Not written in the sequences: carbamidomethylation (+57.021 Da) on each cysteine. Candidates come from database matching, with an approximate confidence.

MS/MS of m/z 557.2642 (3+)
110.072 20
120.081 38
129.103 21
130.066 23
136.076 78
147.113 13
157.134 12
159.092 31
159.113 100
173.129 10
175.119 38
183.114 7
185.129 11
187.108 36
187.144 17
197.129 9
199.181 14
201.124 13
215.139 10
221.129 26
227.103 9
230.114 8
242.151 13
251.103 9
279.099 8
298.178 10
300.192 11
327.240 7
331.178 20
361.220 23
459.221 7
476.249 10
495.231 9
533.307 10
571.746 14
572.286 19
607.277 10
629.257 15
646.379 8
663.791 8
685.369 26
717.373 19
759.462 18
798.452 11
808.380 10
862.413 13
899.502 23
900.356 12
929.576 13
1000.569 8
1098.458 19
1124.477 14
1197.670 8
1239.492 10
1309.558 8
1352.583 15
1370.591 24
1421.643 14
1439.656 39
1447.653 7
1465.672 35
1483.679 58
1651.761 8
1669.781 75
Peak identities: y1 +R (175.119), y3 +SV (361.220), y4 +D (476.249), y5 +M (607.277), y8 +PGT (862.413), y11²⁺ +D(ca)LE (629.257), y12 +I (1370.591), y13 +L (1483.679), y13³⁺ (495.231), b2 +SV (187.108), b3 +L (300.192), b7 (808.380), b12 (1309.558), y4-NH3 (459.221), y4-NH3²⁺ (230.114), y11-H2O (1239.492), y12-H2O (1352.583), y13-H2O (1465.672), a2 (159.113), p (1669.781)
Putative IDs: {"SVLIDLEPGTMDSVR plus a calcium ion in place of two protons (+37.947 Da), site not determined": "fairly confident"}
From protein: Tubulin beta chain (TB927.1.2330, Q4GYY6)

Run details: Sample origin: Trypanosoma brucei. The sample: material: cells; time: bloodstream form. Proteins were subjected to digestion with trypsin. Spectra were acquired on Q Exactive. The peak lists were processed by MaxQuant, which moves fragments of known charge to their 1+ m/z.